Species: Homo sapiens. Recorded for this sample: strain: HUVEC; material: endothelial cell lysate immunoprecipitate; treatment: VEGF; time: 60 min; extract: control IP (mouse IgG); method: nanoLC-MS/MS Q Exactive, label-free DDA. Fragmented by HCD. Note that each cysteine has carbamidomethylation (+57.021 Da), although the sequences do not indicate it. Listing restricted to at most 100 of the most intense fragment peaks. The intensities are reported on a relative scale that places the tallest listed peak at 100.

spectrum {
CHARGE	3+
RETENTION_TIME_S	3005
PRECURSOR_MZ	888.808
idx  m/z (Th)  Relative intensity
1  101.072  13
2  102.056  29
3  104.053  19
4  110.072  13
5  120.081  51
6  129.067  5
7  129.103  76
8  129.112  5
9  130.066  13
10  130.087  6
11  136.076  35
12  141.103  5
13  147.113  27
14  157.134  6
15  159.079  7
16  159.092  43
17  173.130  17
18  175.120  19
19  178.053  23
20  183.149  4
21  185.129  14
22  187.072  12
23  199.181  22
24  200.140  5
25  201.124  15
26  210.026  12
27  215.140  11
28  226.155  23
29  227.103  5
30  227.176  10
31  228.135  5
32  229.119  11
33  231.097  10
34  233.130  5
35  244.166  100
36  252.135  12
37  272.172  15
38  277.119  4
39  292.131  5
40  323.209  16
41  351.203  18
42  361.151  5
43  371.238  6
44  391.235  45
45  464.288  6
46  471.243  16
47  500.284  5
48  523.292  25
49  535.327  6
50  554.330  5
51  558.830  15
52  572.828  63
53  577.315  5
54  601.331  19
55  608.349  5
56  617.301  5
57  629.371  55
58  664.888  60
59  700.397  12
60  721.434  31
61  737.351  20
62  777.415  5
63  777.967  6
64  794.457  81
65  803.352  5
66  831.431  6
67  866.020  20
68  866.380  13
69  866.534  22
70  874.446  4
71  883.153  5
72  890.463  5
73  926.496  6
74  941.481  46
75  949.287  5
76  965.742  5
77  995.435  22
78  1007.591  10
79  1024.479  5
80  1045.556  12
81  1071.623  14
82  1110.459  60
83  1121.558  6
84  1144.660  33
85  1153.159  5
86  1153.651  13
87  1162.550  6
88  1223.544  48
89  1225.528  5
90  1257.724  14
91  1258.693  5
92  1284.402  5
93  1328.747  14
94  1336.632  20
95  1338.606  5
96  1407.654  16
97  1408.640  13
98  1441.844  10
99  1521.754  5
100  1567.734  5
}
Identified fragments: 244.166 [y2], 794.457 [b7], 129.103 [y1-18], 572.828 [b11^2+], 664.888 [b13^2+], 1110.459 [y8], 629.371 [b12^2+], 120.081 [imm(F)], 1223.544 [y9], 391.235 [y3], 159.092 [imm(W)], 1144.660 [b11], 721.434 [b14^2+], 102.056 [imm(E)], 147.113 [y1], 523.292 [b10^2+], 226.155 [y2-18], 199.181 [a2], 995.435 [y7], 737.351 [y5], 1336.632 [y10], 351.203 [int. PPGV], 1407.654 [y11], 471.243 [int. LLDE], 201.124 [int. LD-28], 1328.747 [b13], 1257.724 [b12], 185.129 [int. LA], 866.380 [y6], 252.135 [int. PPG], 229.119 [int. LD], 227.176 [b2], 1441.844 [b14], 157.134 [int. LA-28], 535.327 [int. PPGVLA], 777.967 [b15^2+], 130.087 [y1-17], 464.288 [int. PPGVL], 129.112 [imm(R)], 577.315 [y4], 777.415 [b7-17]
Suggested sequence: LIERPANPPGVLALLDEECWFPK
Match confidence: 0.99
Runners-up: n/a
Molecular formula: C123H190N30O34S | Explained intensity: 66% | Bond coverage: 15 of 22 | From protein: Myosin-10 (MYH10, P35580) | Position in protein: 521-543